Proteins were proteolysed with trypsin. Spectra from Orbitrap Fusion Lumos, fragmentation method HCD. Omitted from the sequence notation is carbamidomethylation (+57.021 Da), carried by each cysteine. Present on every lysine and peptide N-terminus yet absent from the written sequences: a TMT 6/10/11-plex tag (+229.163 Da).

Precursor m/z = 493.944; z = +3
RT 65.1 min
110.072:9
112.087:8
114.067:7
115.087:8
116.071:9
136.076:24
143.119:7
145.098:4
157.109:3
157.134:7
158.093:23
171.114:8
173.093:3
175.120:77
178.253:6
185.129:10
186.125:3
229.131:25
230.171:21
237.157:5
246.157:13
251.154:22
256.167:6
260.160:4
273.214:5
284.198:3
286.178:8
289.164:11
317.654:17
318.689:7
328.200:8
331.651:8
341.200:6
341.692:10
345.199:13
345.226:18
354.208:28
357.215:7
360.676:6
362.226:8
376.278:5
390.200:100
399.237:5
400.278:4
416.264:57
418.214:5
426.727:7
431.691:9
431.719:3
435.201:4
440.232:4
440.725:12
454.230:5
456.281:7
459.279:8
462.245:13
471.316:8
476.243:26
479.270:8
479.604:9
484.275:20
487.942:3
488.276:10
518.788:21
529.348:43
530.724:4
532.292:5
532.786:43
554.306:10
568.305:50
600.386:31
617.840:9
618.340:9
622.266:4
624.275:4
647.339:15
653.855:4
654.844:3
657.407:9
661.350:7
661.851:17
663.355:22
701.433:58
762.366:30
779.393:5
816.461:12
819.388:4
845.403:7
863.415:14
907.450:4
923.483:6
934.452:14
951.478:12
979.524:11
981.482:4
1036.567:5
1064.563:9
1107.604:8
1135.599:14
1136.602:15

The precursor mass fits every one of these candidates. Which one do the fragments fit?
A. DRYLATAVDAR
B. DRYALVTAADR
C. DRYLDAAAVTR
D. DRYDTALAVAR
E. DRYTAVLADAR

D; DRYDTALAVAR.

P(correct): 99%
Identified fragments:
mz,ion
112.087,imm. R-NH3
136.076,imm. Y
143.119,AV-CO internal
145.098,TA-CO internal
157.109,y1-H2O
157.134,AL-CO internal
158.093,y1-NH3
171.114,AV internal
173.093,TA internal
175.120,y1
185.129,AL internal
229.131,y2-NH3
230.171,whole tag
246.157,y2
251.154,b2²⁺
256.167,ALA internal
284.198,LAV internal
286.178,TAL internal
328.200,y3-NH3
345.199,b1
345.226,y3
357.215,TALA internal
390.200,b4²⁺
399.237,y4-NH3
416.264,y4
431.719,b5-H2O²⁺
435.201,RYD internal
440.725,b5²⁺
476.243,b6²⁺
484.275,b2-NH3
487.942,p-H2O³⁺
529.348,y5
532.786,b7²⁺
568.305,b8²⁺
600.386,y6
617.840,b9²⁺
618.340,b9²⁺ M+1
647.339,b3-NH3
701.433,y7
762.366,b4-NH3
779.393,b4
816.461,y8
863.415,b5-NH3
923.483,a6
934.452,b6-NH3
951.478,b6
979.524,y9
1036.567,a7
1064.563,b7
1107.604,a8
1135.599,b8
1136.602,b8 M+1